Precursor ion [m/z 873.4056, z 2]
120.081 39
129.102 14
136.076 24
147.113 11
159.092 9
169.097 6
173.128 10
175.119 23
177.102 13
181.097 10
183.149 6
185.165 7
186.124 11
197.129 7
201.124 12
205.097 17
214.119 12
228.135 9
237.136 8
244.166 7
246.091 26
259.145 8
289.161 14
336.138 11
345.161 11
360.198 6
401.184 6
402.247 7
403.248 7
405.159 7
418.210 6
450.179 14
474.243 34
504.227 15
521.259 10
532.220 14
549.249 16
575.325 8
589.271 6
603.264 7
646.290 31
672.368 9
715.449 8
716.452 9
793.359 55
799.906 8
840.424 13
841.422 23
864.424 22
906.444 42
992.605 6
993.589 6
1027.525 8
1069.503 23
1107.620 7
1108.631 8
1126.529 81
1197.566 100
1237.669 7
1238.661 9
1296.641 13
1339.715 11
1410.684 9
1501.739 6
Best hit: GFMNVAGYIFGDNAGGR
Probability correct: 0.99
Calculated mass: 1744.7991 Da; Intensity explained: 66%; Source protein: SOUL heme-binding protein (Esi_0003_0023, D7FVU1); Organism: Ectocarpus siliculosus
Marked peaks: 120.08 is immonium F; 136.08 is immonium Y; 175.12 is y1; 177.10 is a2; 186.12 is internal-NV-CO; 205.10 is b2; 214.12 is internal-NV; 228.14 is internal-VAG; 246.09 is internal-MN; 289.16 is y3; 336.14 is b3; 345.16 is internal-MNV; 360.20 is y4; 450.18 is b4; 474.24 is y5; 532.22 is b5-NH3; 549.25 is b5; 589.27 is y6; 603.26 is b6-NH3; 646.29 is y7; 793.36 is y8; 906.44 is y9; 1069.50 is y10; 1126.53 is y11; 1197.57 is y12; 1296.64 is y13; 1410.68 is y14

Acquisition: Sample species: Ectocarpus siliculosus. The proteins were cleaved with trypsin. Spectra from Q Exactive HF-X, fragmentation method HCD.